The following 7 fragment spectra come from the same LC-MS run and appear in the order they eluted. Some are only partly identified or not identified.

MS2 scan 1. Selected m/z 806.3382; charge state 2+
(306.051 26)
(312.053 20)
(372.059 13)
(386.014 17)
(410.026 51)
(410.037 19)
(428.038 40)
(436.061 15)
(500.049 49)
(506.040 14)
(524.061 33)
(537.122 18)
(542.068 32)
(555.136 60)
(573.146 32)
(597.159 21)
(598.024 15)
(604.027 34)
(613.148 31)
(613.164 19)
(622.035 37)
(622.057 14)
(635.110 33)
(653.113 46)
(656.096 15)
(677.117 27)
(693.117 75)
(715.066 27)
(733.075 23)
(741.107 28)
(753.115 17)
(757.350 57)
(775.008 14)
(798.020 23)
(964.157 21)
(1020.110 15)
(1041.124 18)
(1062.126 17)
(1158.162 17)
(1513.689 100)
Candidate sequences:
#1 S(+79.97)PHRSSPSDT(+79.97)RPK | 0.30
#2 S(+79.97)PHRSSPS(+79.97)DTRPK | 0.15
#3 something else | 0.55
Peaks accounted for for the leading candidate:
(306.051 26) ?
(312.053 20) ?
(372.059 13) ?
(386.014 17) ?
(410.026 51) ?
(410.037 19) ?
(428.038 40) ?
(436.061 15) ?
(500.049 49) ?
(506.040 14) ?
(524.061 33) ?
(537.122 18) ?
(542.068 32) ?
(555.136 60) ?
(573.146 32) ?
(597.159 21) ?
(598.024 15) ?
(604.027 34) ?
(613.148 31) ?
(613.164 19) ?
(622.035 37) ?
(622.057 14) ?
(635.110 33) ?
(653.113 46) ?
(656.096 15) ?
(677.117 27) ?
(693.117 75) ?
(715.066 27) ?
(733.075 23) ?
(741.107 28) ?
(753.115 17) ?
(757.350 57) precursor-H3PO4^2+
(775.008 14) ?
(798.020 23) ?
(964.157 21) ?
(1020.110 15) ?
(1041.124 18) ?
(1062.126 17) ?
(1158.162 17) ?
(1513.689 100) ?

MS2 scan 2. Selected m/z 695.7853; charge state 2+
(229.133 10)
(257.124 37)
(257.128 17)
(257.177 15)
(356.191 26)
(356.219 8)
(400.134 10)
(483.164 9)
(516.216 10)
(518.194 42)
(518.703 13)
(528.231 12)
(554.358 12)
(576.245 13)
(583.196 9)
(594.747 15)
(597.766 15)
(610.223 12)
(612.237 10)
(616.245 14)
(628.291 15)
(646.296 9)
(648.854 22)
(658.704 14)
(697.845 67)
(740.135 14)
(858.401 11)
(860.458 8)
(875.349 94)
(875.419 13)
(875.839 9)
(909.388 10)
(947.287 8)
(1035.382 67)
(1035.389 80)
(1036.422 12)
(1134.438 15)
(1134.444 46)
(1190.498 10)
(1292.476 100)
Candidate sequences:
#1 NAAVC(+57.02)PY(+79.97)C(+57.02)SLR | 0.90
Molecular formula: C54H88N17O20PS2
Peaks accounted for:
(229.133 10) a3
(257.124 37) b3
(257.128 17) ?
(257.177 15) ?
(356.191 26) b4
(356.219 8) ?
(400.134 10) ?
(483.164 9) ?
(516.216 10) b5
(518.194 42) y7^2+
(518.703 13) ?
(528.231 12) ?
(554.358 12) ?
(576.245 13) ?
(583.196 9) ?
(594.747 15) ?
(597.766 15) ?
(610.223 12) ?
(612.237 10) ?
(616.245 14) ?
(628.291 15) ?
(646.296 9) ?
(648.854 22) ?
(658.704 14) ?
(697.845 67) ?
(740.135 14) ?
(858.401 11) ?
(860.458 8) ?
(875.349 94) y6
(875.419 13) ?
(875.839 9) ?
(909.388 10) ?
(947.287 8) ?
(1035.382 67) y7
(1035.389 80) ?
(1036.422 12) ?
(1134.438 15) ?
(1134.444 46) y8
(1190.498 10) ?
(1292.476 100) ?

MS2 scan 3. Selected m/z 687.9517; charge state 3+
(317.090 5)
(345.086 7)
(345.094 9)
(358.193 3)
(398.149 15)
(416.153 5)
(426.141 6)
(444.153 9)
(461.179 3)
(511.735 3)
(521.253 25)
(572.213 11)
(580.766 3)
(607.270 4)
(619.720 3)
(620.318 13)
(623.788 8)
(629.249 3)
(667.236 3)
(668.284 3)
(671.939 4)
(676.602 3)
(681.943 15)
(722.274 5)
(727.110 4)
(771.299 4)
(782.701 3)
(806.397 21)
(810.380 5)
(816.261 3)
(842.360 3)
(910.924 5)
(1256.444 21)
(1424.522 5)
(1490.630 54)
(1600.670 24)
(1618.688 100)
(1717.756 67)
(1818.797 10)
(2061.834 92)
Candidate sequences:
#1 Y(+79.97)TVQDESHSEWVSC(+57.02)VR | 0.99
Molecular formula: C84H125N24O33PS
Peaks accounted for:
(317.090 5) a2
(345.086 7) b2
(345.094 9) ?
(358.193 3) ?
(398.149 15) ?
(416.153 5) a3
(426.141 6) b3-H2O
(444.153 9) b3
(461.179 3) ?
(511.735 3) y8^2+
(521.253 25) y4
(572.213 11) b4
(580.766 3) ?
(607.270 4) ?
(619.720 3) b10-H2O^2+
(620.318 13) y5
(623.788 8) y10^2+
(629.249 3) ?
(667.236 3) ?
(668.284 3) ?
(671.939 4) ?
(676.602 3) ?
(681.943 15) precursor-H2O^3+
(722.274 5) ?
(727.110 4) ?
(771.299 4) b12^2+
(782.701 3) ?
(806.397 21) y6
(810.380 5) ?
(816.261 3) ?
(842.360 3) ?
(910.924 5) ?
(1256.444 21) b10
(1424.522 5) b11-H2O
(1490.630 54) y12
(1600.670 24) y13-H2O
(1618.688 100) y13
(1717.756 67) y14
(1818.797 10) y15
(2061.834 92) precursor

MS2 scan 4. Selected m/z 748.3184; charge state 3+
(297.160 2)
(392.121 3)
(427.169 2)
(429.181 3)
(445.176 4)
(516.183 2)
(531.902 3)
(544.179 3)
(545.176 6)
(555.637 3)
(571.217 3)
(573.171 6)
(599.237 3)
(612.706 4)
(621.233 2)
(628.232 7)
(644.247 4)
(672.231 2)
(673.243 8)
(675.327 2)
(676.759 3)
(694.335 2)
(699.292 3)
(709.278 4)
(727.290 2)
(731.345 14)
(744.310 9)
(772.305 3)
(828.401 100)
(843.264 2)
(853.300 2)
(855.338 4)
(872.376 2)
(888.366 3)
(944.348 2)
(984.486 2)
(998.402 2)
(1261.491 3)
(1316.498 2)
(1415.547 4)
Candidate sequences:
#1 AENNSEVGASGY(+79.97)GVPGPTWDR | 0.75
#2 AENNSEVGAS(+79.97)GYGVPGPTWDR | 0.15
Peaks accounted for for the leading candidate:
(297.160 2) ?
(392.121 3) ?
(427.169 2) ?
(429.181 3) b4
(445.176 4) ?
(516.183 2) ?
(531.902 3) ?
(544.179 3) ?
(545.176 6) ?
(555.637 3) ?
(571.217 3) ?
(573.171 6) ?
(599.237 3) ?
(612.706 4) ?
(621.233 2) ?
(628.232 7) b6-NH3
(644.247 4) ?
(672.231 2) ?
(673.243 8) ?
(675.327 2) ?
(676.759 3) ?
(694.335 2) ?
(699.292 3) ?
(709.278 4) ?
(727.290 2) b7-NH3
(731.345 14) y6
(744.310 9) b7
(772.305 3) ?
(828.401 100) y7
(843.264 2) ?
(853.300 2) ?
(855.338 4) b9-NH3
(872.376 2) b9
(888.366 3) ?
(944.348 2) ?
(984.486 2) y9
(998.402 2) b11-H2O
(1261.491 3) ?
(1316.498 2) b13
(1415.547 4) b14

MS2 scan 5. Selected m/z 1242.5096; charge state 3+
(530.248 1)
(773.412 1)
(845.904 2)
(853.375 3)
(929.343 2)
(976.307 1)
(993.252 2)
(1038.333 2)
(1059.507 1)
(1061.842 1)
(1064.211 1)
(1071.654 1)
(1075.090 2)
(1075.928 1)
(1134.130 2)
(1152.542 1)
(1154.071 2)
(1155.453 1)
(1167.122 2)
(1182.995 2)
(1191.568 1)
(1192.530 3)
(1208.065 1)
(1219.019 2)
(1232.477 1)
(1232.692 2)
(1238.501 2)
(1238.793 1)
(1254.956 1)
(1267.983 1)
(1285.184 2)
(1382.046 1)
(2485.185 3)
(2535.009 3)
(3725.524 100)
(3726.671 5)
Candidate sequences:
#1 ESIAESKS(+79.97)PEM(+15.99)SMQEDC(+57.02)ISDIAPMQTDEQTNK | 0.35
#2 ESIAES(+79.97)KSPEM(+15.99)SMQEDC(+57.02)ISDIAPMQTDEQTNK | 0.05
#3 ESIAES(+79.97)KSPEMSM(+15.99)QEDC(+57.02)ISDIAPMQTDEQTNK | 0.05
#4 ESIAESKSPEM(+15.99)S(+79.97)MQEDC(+57.02)ISDIAPMQTDEQTNK | 0.05
#5 something else | 0.50
Peaks accounted for for the leading candidate:
(530.248 1) b5
(773.412 1) ?
(845.904 2) y15^2+
(853.375 3) ?
(929.343 2) b16-H2O^2+
(976.307 1) ?
(993.252 2) ?
(1038.333 2) ?
(1059.507 1) ?
(1061.842 1) ?
(1064.211 1) ?
(1071.654 1) ?
(1075.090 2) ?
(1075.928 1) ?
(1134.130 2) ?
(1152.542 1) ?
(1154.071 2) ?
(1155.453 1) ?
(1167.122 2) ?
(1182.995 2) ?
(1191.568 1) ?
(1192.530 3) ?
(1208.065 1) ?
(1219.019 2) b22-H3PO4^2+
(1232.477 1) b21^2+
(1232.692 2) ?
(1238.501 2) ?
(1238.793 1) ?
(1254.956 1) ?
(1267.983 1) b22^2+
(1285.184 2) ?
(1382.046 1) b24^2+
(2485.185 3) ?
(2535.009 3) b22
(3725.524 100) precursor
(3726.671 5) ?

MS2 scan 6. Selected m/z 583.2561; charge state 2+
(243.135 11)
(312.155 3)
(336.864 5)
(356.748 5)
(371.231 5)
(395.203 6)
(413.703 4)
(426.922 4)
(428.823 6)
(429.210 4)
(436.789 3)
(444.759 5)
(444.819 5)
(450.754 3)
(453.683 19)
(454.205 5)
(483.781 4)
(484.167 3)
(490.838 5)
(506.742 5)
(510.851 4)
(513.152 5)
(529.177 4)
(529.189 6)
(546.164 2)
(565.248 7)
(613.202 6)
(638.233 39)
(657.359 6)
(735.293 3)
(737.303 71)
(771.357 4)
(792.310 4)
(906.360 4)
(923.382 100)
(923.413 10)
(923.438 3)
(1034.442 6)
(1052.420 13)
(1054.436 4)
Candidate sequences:
#1 LEWVY(+79.97)GYR | 0.95
Molecular formula: C53H73N12O16P
Peaks accounted for:
(243.135 11) b2
(312.155 3) ?
(336.864 5) ?
(356.748 5) ?
(371.231 5) ?
(395.203 6) y3
(413.703 4) ?
(426.922 4) ?
(428.823 6) ?
(429.210 4) b3
(436.789 3) ?
(444.759 5) ?
(444.819 5) ?
(450.754 3) ?
(453.683 19) y6-NH3^2+
(454.205 5) ?
(483.781 4) ?
(484.167 3) ?
(490.838 5) ?
(506.742 5) ?
(510.851 4) ?
(513.152 5) ?
(529.177 4) ?
(529.189 6) ?
(546.164 2) ?
(565.248 7) ?
(613.202 6) ?
(638.233 39) y4
(657.359 6) ?
(735.293 3) ?
(737.303 71) y5
(771.357 4) ?
(792.310 4) ?
(906.360 4) y6-NH3
(923.382 100) y6
(923.413 10) ?
(923.438 3) ?
(1034.442 6) ?
(1052.420 13) y7
(1054.436 4) ?

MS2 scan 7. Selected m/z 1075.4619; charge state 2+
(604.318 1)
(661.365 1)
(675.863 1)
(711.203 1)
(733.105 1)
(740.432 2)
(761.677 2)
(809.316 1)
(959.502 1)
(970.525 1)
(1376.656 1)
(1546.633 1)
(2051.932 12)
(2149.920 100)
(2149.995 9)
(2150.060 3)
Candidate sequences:
#1 (-17.03)-QLHLEGASLELS(+79.97)DDDTESK | 0.25
#2 (-17.03)-QLHLEGAS(+79.97)LELSDDDTESK | 0.25
#3 (-17.03)-QLHLEGASLELSDDDTES(+79.97)K | 0.05
#4 something else | 0.45
Peaks accounted for for the leading candidate:
(604.318 1) b5
(661.365 1) ?
(675.863 1) ?
(711.203 1) ?
(733.105 1) ?
(740.432 2) ?
(761.677 2) ?
(809.316 1) y7
(959.502 1) ?
(970.525 1) ?
(1376.656 1) ?
(1546.633 1) y14
(2051.932 12) ?
(2149.920 100) precursor
(2149.995 9) ?
(2150.060 3) ?

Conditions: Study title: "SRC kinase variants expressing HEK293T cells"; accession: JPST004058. Source organism: Homo sapiens. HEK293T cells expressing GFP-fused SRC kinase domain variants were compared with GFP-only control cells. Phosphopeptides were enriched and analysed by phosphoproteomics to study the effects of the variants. Experimental condition: strain: HEK293T; material: cell lysate; extract: TiO2 phosphopeptide enrichment. The peptides result from digestion with trypsin.